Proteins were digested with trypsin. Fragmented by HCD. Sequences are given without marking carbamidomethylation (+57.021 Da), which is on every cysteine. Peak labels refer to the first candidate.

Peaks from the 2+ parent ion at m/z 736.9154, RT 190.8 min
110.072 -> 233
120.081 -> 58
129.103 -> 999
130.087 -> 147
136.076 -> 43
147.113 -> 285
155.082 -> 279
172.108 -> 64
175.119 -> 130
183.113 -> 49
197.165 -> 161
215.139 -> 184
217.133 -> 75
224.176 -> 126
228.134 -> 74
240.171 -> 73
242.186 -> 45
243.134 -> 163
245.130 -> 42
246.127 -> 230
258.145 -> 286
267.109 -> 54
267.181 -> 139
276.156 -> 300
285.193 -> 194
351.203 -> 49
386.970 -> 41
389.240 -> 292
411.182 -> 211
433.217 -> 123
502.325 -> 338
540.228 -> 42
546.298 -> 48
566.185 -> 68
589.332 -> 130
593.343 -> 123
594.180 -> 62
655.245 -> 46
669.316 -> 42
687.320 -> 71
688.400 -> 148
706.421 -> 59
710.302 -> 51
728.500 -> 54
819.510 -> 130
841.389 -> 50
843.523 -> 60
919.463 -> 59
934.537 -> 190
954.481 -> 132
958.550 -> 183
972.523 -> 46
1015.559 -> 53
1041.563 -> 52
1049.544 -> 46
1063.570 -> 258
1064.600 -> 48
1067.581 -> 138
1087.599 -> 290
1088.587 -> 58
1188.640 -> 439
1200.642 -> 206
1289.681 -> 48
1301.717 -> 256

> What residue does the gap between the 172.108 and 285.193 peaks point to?
The step is 113.085; leucine or isoleucine (L/I) has residue mass 113.084 and matches it.

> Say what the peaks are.
147.11 [y1], 276.16 [y2], 389.24 [y3], 502.33 [y4], 728.50 [y6], 843.52 [y7], 958.55 [y8], 1087.60 [y9], 1188.64 [y10], 1301.72 [y11], 172.11 [b1], 285.19 [b2], 129.10 [y1-H2O], 130.09 [y1-NH3], 258.15 [y2-H2O], 267.18 [b2-H2O], 841.39 [b7-NH3], 954.48 [b8-NH3]

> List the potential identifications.
(carb)-KLTEDDLILLEK (99%)